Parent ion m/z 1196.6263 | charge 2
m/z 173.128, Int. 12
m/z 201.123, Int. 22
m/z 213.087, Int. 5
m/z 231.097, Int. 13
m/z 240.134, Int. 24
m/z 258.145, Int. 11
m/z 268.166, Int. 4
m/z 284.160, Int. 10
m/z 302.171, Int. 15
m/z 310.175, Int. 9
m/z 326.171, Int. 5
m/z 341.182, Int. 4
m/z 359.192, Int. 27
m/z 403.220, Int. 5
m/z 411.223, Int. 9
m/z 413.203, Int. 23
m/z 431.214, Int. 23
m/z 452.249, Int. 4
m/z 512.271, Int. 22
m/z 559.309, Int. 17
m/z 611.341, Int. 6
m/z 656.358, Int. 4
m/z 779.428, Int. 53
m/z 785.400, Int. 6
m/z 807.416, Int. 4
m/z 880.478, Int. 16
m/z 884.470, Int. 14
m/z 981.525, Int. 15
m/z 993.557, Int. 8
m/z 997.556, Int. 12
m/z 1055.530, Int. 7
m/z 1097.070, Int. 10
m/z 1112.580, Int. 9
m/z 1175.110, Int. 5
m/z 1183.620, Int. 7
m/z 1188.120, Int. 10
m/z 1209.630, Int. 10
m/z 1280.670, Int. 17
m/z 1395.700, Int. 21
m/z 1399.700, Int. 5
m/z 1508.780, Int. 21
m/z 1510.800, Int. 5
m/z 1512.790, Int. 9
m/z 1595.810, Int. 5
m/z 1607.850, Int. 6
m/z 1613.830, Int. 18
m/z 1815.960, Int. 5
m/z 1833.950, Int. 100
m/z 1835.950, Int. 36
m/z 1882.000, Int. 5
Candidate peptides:
  TVTEKPEVIDASELTPAVTTYK - almost certain
Elemental formula: C106H174N24O38 | Theoretical neutral mass: 2391.2421 Da | Intensity explained: 89% | Source protein: Immunoglobulin G-binding protein G (spg, P06654) | Precursor neutral mass: 2391.238 Da
Assignments: [(310.175, "y2"), (411.223, "y3"), (512.271, "y4"), (611.341, "y5"), (779.428, "y7"), (880.478, "y8"), (993.557, "y9"), (1209.630, "y11"), (1280.670, "y12"), (1395.700, "y13"), (1508.780, "y14"), (1607.850, "y15"), (1833.950, "y17"), (981.525, "y18²⁺"), (201.123, "b2"), (302.171, "b3"), (431.214, "b4"), (559.309, "b5"), (656.358, "b6"), (785.400, "b7"), (884.470, "b8"), (997.556, "b9"), (1112.580, "b10"), (1183.620, "b11"), (1399.700, "b13"), (1512.790, "b14"), (1613.830, "b15"), (807.416, "b15²⁺"), (284.160, "b3-H2O"), (413.203, "b4-H2O"), (1595.810, "b15-H2O"), (173.128, "a2"), (403.220, "a4"), (1188.120, "prec-NH3²⁺"), (213.087, "int. TE-H2O"), (231.097, "int. TE"), (240.134, "int. EK-H2O"), (258.145, "int. EK"), (268.166, "int. PAV"), (326.171, "int. PEV"), (341.182, "int. TEK-H2O"), (359.192, "int. TEK")]

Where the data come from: The specimen is from Mus musculus. Proteolysis: trypsin. The spectra were recorded on Q Exactive.